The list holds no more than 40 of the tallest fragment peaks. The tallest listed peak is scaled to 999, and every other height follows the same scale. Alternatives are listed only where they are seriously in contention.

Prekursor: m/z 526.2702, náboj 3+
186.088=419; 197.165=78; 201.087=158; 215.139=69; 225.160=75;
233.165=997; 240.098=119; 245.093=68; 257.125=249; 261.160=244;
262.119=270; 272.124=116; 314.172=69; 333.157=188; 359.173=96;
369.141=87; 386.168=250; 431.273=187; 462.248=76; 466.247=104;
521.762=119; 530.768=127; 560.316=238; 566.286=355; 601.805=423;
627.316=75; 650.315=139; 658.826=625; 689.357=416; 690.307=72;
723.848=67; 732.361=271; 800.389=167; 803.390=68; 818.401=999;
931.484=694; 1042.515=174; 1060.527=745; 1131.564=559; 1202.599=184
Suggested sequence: LFNAAEIEEEQRK - very strong, 99%
Chemical formula: C68H109N19O24
Theoretical neutral mass: 1575.7893 Da
Matched intensity: 92%
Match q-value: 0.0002
Species: Chlorobaculum tepidum
Neutral mass: 1575.789 Da
Ions assigned: int(NA) (186.088); int(AE) (201.087); a2 (233.165); int(NAA) (257.125); b2 (261.160); int(FN) (262.119); int(AAE) (272.124); int(AEI) (314.172); int(FNA) (333.157); int(NAAE) (386.168); y3 (431.273); y7^2+ (466.247); y8-H2O^2+ (521.762); y8^2+ (530.768); y4 (560.316); y9^2+ (566.286); y10^2+ (601.805); y11-NH3^2+ (650.315); y11^2+ (658.826); y5 (689.357); y12-NH3^2+ (723.848); y12^2+ (732.361); y6-H2O (800.389); y6 (818.401); y7 (931.484); y8-H2O (1042.515); y8 (1060.527); y9 (1131.564); y10 (1202.599)

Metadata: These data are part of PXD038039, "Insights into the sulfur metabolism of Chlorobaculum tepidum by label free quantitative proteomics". Sample origin: Chlorobaculum tepidum TLS. Digestion: trypsin. Fragment ions were generated by HCD.